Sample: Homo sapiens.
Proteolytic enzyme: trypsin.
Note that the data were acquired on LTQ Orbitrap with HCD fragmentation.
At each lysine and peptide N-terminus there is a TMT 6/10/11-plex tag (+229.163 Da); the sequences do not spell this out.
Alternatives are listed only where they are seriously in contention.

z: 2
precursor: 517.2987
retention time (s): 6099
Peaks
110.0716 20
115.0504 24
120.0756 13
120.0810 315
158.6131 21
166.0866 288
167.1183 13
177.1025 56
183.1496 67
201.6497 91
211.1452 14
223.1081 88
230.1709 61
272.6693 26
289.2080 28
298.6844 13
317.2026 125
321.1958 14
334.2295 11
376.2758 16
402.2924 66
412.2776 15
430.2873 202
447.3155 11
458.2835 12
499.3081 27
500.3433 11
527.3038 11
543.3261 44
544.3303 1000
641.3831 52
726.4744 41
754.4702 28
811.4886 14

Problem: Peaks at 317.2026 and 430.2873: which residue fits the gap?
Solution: The gap is 113.0847, which matches leucine or isoleucine (L/I), residue mass 113.0841.

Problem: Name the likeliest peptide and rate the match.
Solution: SINPLGGF
Posterior probability: 0.99

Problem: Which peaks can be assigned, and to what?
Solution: {"b3": 544.3303, "F immonium": 120.0810, "y1": 166.0866, "b2": 430.2873, "b1": 317.2026, "y2": 223.1081, "internal-PL-CO": 183.1496, "a2": 402.2924, "whole tag": 230.1709, "b4": 641.3831, "a5": 726.4744, "b5": 754.4702, "a1": 289.2080, "internal-GG": 115.0504, "b2-H2O": 412.2776, "b6": 811.4886, "internal-PL": 211.1452, "b3-NH3": 527.3038}